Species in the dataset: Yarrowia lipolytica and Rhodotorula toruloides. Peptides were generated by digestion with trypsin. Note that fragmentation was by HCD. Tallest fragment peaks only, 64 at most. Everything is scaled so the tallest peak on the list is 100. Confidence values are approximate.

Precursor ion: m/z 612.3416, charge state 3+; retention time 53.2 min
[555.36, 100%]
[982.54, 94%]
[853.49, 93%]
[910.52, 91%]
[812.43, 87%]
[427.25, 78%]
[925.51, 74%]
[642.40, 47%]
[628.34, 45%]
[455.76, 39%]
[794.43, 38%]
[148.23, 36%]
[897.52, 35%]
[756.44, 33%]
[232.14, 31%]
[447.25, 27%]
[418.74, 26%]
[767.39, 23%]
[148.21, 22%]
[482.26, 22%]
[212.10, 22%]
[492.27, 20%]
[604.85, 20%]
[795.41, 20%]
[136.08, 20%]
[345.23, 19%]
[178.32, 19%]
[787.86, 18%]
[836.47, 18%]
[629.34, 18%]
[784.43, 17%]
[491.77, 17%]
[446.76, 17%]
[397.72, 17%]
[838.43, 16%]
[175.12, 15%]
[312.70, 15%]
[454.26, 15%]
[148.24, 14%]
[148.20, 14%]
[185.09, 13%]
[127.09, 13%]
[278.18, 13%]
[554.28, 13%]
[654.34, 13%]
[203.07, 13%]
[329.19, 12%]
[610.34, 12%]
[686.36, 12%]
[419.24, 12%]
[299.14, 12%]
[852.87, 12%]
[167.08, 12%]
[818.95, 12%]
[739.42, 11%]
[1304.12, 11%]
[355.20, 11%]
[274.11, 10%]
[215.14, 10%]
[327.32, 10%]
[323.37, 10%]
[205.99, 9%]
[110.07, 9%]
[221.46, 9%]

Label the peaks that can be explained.
m/z 175.12: y1+
m/z 232.14: y2+
m/z 345.23: y3+
m/z 555.36: y5+
m/z 278.18: y5++
m/z 642.40: y6+
m/z 756.44: y7+
m/z 853.49: y8+
m/z 427.25: y8++
m/z 910.52: y9+
m/z 455.76: y9++
m/z 329.19: b3+
m/z 628.34: b6+
m/z 812.43: b8+
m/z 925.51: b9+
m/z 982.54: b10+
m/z 491.77: b10++
m/z 312.70: y6-H2O++
m/z 739.42: y7-NH3+
m/z 836.47: y8-NH3+
m/z 418.74: y8-NH3++
m/z 446.76: y9-H2O++
m/z 447.25: y9-NH3++
m/z 610.34: b6-H2O+
m/z 397.72: b8-H2O++
m/z 454.26: b9-H2O++
m/z 784.43: a8+
m/z 897.52: a9+
m/z 167.08: internal-PS-H2O
m/z 185.09: internal-PS
m/z 212.10: internal-PN
m/z 299.14: internal-PNS
m/z 492.27: b10++ isotope

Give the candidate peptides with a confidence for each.
ATRPTTPSLGPNSPLLGR
Chance of being right: 0.99

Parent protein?
BY PROTMAP: gi|472585658|gb|EMS23209.1| Ras GTPase-activating protein [Rhodosporidium toruloides NP11] gi|647400654|emb|CDR46321.1| RHTO0S12e02960g1_1 [Rhodosporidium toruloides] (FGENESH: predicted gene_14.141, A0A0K3CQH9, Rhodotorula toruloides), residues 186 to 203.

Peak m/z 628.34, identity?
The annotation at m/z 628.34 is b6+, which stands for the first 6 residues (ATRPTT), charge 1+.